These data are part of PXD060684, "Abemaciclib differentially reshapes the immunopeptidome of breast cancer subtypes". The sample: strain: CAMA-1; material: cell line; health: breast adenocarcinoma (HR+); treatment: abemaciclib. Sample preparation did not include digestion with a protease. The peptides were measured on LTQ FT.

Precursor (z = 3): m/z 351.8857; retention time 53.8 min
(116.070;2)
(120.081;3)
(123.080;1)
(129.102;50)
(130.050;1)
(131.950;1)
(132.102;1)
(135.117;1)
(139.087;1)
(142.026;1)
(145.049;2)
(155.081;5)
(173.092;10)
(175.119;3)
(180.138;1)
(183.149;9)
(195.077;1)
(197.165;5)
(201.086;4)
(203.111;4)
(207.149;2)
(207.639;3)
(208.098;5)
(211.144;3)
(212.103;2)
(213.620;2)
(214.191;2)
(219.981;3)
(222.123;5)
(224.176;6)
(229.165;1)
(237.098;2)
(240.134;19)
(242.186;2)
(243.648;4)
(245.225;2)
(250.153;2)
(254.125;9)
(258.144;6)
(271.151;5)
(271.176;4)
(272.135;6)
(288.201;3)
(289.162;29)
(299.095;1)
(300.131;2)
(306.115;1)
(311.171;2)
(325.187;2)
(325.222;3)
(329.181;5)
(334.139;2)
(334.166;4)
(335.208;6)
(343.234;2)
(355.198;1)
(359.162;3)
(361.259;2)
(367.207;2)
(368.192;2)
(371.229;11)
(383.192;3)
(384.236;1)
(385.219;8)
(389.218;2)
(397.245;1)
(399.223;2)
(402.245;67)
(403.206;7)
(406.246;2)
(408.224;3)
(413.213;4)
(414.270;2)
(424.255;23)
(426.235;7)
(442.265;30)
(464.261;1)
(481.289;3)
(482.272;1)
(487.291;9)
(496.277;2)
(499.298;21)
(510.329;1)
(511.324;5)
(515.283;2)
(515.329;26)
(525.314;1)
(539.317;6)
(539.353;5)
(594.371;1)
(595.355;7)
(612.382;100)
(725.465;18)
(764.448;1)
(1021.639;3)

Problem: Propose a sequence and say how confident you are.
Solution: AEKLPINRL
Probability correct: 99%

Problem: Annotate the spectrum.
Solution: y_5 at 612.382 | y_3 at 402.245 | b_4 at 442.265 | y_4 at 515.329 | b_4-H2O at 424.255 | internal EK-H2O at 240.134 | y_6 at 725.465 | internal EKL at 371.229 | a_2 at 173.092 | internal LP-CO at 183.149 | y_3-NH3 at 385.219 | y_5-NH3 at 595.355 | b_5 at 539.317 | internal EK at 258.144 | a_5 at 511.324 | b_3 at 329.181 | internal NR at 271.151 | b_2 at 201.086 | y_2-NH3 at 271.176 | y_2 at 288.201 | internal PINR at 481.289 | internal LP at 211.144 | internal KL at 242.186 | b_3-H2O at 311.171 | internal PIN at 325.187 | a_4 at 414.270 | internal KL-CO at 214.191 | y_3-H2O at 384.236 | y_1 at 132.102

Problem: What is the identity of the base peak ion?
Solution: The peak at m/z 612.382 is the ion y_5, which here means the last 5 residues (PINRL), charge 1+.

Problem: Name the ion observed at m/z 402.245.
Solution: Identity of m/z 402.245: y_3 - the last 3 residues (NRL), charge 1+.